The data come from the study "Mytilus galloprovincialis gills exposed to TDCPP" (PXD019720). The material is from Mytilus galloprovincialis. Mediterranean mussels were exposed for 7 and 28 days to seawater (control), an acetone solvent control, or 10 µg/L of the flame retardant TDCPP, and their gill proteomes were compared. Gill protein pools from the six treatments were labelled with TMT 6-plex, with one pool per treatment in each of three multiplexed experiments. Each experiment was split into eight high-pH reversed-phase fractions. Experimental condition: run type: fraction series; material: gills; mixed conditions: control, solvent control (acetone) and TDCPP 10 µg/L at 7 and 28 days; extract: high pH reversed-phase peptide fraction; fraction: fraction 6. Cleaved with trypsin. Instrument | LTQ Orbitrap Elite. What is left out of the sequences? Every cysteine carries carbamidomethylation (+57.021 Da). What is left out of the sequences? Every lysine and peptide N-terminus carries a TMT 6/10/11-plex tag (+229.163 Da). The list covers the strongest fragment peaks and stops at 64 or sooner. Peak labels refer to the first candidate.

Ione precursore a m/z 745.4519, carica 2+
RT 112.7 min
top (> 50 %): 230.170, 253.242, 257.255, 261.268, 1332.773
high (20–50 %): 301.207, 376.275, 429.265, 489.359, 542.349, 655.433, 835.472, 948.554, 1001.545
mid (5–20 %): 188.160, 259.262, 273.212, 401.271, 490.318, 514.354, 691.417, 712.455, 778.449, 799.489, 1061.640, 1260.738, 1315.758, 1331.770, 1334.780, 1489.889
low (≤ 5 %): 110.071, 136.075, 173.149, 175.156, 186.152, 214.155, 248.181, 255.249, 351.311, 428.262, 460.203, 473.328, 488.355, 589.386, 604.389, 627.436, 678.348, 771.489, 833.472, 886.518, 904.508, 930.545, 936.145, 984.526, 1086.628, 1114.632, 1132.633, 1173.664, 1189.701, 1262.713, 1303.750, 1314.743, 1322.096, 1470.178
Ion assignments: 376.275: y1 +K | 489.359: y2 +I | 604.389: y3 +D | 691.417: y4 +S | 778.449: y5 +S | 835.472: y6 +G | 948.554: y7 +L | 1061.640: y8 +L | 1189.701: y9 +Q | 301.207: b1 +A | 429.265: b2 +Q | 542.349: b3 +L | 655.433: b4 +L | 712.455: b5 +G | 799.489: b6 +S | 886.518: b7 +S | 1001.545: b8 +D | 1114.632: b9 +I | 930.545: y7-H2O | 984.526: b8-NH3 | 273.212: a1 | 401.271: a2 | 514.354: a3 | 627.436: a4 | 771.489: a6 | 1086.628: a9 | 1489.889: parent | 230.170: whole tag
Call: AQLLGSSDIK
Reliability: 99%
Lower-ranked matches: none
Elemental formula: C60[13C]8H118N14[15N]2O20
Explained intensity: 51%
Backbone bonds with an ion: 9 of 9
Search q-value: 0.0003
Order not shown by the fragments: none